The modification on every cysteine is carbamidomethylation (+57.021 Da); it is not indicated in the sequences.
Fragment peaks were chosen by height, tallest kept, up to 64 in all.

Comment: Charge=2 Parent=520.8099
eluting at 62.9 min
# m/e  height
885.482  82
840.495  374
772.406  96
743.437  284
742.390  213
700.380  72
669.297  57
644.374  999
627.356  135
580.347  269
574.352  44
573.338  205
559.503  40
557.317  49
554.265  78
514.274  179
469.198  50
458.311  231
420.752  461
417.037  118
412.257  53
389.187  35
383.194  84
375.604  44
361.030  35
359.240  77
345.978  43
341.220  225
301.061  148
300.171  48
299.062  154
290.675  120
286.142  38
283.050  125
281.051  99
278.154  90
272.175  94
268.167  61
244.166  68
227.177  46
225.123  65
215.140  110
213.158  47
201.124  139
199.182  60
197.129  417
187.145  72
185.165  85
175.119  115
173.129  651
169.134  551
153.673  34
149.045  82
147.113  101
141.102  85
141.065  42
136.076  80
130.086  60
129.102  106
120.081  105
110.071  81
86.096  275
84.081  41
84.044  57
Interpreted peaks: [(175.119, "y1"), (359.240, "y3"), (458.311, "y4"), (573.338, "y5"), (644.374, "y6"), (743.437, "y7"), (840.495, "y8"), (420.752, "y8(2+)"), (201.124, "b2"), (627.356, "y6-NH3"), (173.129, "a2"), (169.134, "int VP-CO"), (197.129, "int VP"), (268.167, "int PVA"), (286.142, "int VAD"), (383.194, "int PVAD"), (86.096, "Imm-L/I")]
Assignment: TVPVADVLAR - very high
Modified residues: none
Molecular formula: C46H81N13O14
Monoisotopic mass: 1039.6026 Da
Protein's organism: Homo sapiens
Neutral mass: 1039.605 Da

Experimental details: The analysed material came from Homo sapiens. Sample conditions: strain: HCCLM3; material: cells; treatment: ionizing irradiation; extract: CRTC2 pull-down, tryptic digest. The protein sample was treated with trypsin for digestion. Instrument: Orbitrap Eclipse, HCD.